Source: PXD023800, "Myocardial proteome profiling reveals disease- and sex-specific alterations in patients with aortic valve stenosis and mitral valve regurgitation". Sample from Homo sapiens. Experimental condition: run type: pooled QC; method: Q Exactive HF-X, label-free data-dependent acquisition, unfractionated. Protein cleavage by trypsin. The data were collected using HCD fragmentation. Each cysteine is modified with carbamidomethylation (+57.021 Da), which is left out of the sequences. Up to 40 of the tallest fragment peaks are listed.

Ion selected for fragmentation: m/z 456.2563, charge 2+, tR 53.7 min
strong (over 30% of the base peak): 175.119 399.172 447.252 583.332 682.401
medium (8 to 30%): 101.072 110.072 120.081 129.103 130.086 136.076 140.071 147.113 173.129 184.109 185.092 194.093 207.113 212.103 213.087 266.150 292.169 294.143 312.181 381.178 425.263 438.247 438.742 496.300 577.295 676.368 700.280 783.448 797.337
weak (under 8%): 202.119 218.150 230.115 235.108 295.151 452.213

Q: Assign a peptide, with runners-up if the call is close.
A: QTVSALHR
Posterior probability: 99%
Not ruled out: none found

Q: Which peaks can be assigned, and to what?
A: 101.072 (a_1) | 110.072 (H immonium) | 175.119 (y_1) | 202.119 (a_2) | 212.103 (b_2-H2O) | 213.087 (b_2-NH3) | 230.115 (b_2) | 292.169 (y_5^2) | 295.151 (y_2-NH3) | 312.181 (y_2) | 425.263 (y_3) | 447.252 (p-H2O^2) | 496.300 (y_4) | 583.332 (y_5) | 682.401 (y_6) | 783.448 (y_7)

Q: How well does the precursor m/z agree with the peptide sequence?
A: Error in ppm: -0.5 (calculated m/z 456.2565).

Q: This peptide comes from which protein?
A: Myosin-6 (MYH6, P13533), residues 647 to 654 (shared; other genes: 1).